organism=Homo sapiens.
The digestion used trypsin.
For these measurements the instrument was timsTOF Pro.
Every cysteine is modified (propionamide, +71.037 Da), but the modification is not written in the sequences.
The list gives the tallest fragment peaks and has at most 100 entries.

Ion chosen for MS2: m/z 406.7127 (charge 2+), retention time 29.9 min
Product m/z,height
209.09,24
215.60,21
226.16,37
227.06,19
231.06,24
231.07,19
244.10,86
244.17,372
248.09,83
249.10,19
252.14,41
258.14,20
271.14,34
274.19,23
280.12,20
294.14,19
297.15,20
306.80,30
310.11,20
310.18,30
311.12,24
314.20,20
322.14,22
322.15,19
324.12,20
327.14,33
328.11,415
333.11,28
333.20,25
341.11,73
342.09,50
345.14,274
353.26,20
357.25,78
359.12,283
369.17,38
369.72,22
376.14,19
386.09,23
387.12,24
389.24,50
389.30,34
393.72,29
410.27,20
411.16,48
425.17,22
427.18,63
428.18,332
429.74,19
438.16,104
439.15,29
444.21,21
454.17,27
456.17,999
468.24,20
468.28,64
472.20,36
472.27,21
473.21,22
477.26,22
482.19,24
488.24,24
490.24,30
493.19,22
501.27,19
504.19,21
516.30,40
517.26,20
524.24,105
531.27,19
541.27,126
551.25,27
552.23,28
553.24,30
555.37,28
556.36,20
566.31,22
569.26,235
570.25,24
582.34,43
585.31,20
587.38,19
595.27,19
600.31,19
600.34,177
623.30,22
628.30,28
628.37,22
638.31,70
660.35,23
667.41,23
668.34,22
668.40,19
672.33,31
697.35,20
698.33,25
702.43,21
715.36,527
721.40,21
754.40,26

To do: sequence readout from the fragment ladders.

Precursor m/z = 406.7127, charge = 2+, neutral mass = 811.411 Da.

y ladder, read from the C-terminal end, beginning with water plus a proton (19.018):
y2 244.17: +225.15 = a gap consistent with K + P
y3 357.25: +113.08 = L/I
y5 600.34: +243.09 = a gap consistent with D + Q, or E + N, or G + W
y6 715.36: +115.02 = D
Going from the last y ion to the whole peptide (MH+): 97.06 = P

b series from the N-terminal end, starting value H+ (1.007):
b 328.11: +327.10 = a gap that this step does not resolve
b 456.17: +128.06 = Q
b 569.26: +113.09 = L/I
Delta mass, final b ion to full peptide (MH+ minus water): 225.15 = a gap consistent with K + P

From b 328.11, y 600.34 and the neutral mass: 115.02 = D

These singly charged ions give only part of the sequence: PDDQL[gap 225.15]. L stands for leucine or isoleucine, which have the same mass.

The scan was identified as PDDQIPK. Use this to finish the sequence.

PK accounts for the 225.15 gap (calc. 225.148).
Its calculated mass is 811.408 Da, and the precursor gives 811.411.

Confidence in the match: 95%
Assignments: 226.16 is y2-H2O | 231.06 is internal DD | 244.10 is internal DQ | 244.17 is y2 | 310.11 is b3-H2O | 328.11 is b3 | 357.25 is y3 | 359.12 is internal DDQ | 428.18 is a4 | 438.16 is b4-H2O | 439.15 is b4-NH3 | 456.17 is b4 | 468.28 is y4-NH3 | 551.25 is b5-H2O | 552.23 is b5-NH3 | 569.26 is b5 | 600.34 is y5 | 697.35 is y6-H2O | 698.33 is y6-NH3 | 715.36 is y6